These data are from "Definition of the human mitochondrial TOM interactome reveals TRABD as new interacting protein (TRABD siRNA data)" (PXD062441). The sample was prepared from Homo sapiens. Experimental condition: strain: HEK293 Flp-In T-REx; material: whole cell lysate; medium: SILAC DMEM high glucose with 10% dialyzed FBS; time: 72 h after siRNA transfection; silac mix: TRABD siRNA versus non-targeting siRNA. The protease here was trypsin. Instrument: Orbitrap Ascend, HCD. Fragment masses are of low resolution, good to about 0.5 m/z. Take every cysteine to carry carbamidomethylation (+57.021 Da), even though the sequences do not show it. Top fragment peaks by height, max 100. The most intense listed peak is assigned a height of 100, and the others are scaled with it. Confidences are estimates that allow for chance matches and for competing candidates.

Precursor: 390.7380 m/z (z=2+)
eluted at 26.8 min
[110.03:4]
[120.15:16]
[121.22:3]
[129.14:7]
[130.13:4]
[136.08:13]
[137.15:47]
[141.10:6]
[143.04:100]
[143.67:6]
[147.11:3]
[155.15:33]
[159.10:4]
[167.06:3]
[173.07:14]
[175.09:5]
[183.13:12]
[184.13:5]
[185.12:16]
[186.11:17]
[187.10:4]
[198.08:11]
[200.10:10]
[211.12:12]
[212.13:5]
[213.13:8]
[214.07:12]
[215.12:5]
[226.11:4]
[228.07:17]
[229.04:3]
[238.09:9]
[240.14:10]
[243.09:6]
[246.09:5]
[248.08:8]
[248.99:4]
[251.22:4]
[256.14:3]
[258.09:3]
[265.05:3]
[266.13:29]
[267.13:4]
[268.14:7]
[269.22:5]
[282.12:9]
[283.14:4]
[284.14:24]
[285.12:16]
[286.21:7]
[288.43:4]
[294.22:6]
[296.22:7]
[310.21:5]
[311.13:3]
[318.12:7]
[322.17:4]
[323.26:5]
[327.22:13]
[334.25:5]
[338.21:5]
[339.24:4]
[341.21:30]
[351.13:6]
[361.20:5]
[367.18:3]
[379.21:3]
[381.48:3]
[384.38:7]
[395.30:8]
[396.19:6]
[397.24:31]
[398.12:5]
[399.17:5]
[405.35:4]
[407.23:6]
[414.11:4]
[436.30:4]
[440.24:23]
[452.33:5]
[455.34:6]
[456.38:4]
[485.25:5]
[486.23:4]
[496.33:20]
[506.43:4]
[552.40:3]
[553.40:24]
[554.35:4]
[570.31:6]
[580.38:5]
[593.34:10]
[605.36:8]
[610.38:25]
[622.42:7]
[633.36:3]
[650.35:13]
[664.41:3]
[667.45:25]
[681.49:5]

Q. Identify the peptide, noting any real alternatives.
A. LNLVGEK(+8)
Est. probability: 99%

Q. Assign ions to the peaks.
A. 137.15: y1-18, 155.15: y1, 200.10: a2, 211.12: b2-17, 228.07: b2, 266.13: y2-18, 284.14: y2, 341.21: y3 or b3, 440.24: y4 or b4, 553.40: y5, 554.35: y5 iso1, 650.35: y6-17, 667.45: y6